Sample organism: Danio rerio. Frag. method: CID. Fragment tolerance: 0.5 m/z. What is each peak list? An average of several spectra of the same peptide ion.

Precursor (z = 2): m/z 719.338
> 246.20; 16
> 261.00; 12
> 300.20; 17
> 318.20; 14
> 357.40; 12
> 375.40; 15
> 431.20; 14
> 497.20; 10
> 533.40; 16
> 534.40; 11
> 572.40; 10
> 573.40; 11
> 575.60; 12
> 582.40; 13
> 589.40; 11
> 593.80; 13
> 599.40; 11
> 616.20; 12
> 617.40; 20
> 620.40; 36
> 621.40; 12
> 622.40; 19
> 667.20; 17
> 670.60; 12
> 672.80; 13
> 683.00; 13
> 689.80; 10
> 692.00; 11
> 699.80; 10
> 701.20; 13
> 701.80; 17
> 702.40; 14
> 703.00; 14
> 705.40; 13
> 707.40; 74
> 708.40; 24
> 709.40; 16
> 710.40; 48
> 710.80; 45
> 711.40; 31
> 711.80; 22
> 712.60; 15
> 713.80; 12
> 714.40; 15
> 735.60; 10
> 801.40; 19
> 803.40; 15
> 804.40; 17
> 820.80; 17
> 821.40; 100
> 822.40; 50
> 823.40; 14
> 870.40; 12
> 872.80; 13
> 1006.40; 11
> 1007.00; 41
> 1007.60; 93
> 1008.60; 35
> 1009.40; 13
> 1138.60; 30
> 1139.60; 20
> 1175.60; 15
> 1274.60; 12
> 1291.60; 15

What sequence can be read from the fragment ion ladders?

The precursor is at m/z 719.338, its charge is 2+, and its neutral mass is 1436.661 Da.

From the C-terminus, the y series, with water plus one proton (19.018) as its origin:
y2 246.20: +227.18 = a gap, perhaps A + R, or K/Q + V, or L/I + N
y3 375.40: +129.20 = E
y5 533.40: +158.00 = a gap, perhaps A + S, or G + T
y6 620.40: +87.00 = S
y7 707.40: +87.00 = S
y8 821.40: +114.00 = N
y9 1007.60: +186.20 = W
y10 1138.60: +131.00 = M
Taking the last y ion from MH+ leaves 299.07 = a gap, perhaps L/I + W

b ions read from the N-terminal end; the starting point is a proton (1.007):
b(n) 300.20: +299.19 = a gap, perhaps L/I + W
b(n) 431.20: +131.00 = M
b(n) 617.40: +186.20 = W
b(n) 1291.60: +674.20 = a gap of unknown composition
Taking water and the last b ion from MH+ leaves 128.06 = K/Q

Joining the ladders at b 1291.60 and y 246.20: 99.12 = V

These singly charged ions give only part of the sequence: {299.19}MWNSS{158.00}EV(K/Q).

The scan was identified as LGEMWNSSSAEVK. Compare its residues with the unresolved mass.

Gap 299.19 -> LGE (299.148)
Gap 158.00 -> SA (158.069)
Its calculated mass is 1436.661 Da, and the precursor gives 1436.661.

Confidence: confident, 99%
Peaks accounted for: [(246.20, "y2"), (300.20, "b3"), (375.40, "y3"), (431.20, "b4"), (533.40, "y5"), (589.40, "a5"), (599.40, "b5-H2O"), (617.40, "b5"), (620.40, "y6"), (621.40, "y6 iso1"), (707.40, "y7"), (708.40, "y7 iso1"), (710.40, "p-H2O 2+"), (714.40, "b6-NH3"), (801.40, "b7-NH3"), (803.40, "y8-H2O"), (804.40, "y8-NH3"), (821.40, "y8"), (822.40, "y8 iso1"), (1007.60, "y9"), (1008.60, "y9 iso1"), (1138.60, "y10"), (1139.60, "y10 iso1"), (1175.60, "b11-NH3"), (1274.60, "b12-NH3"), (1291.60, "b12")]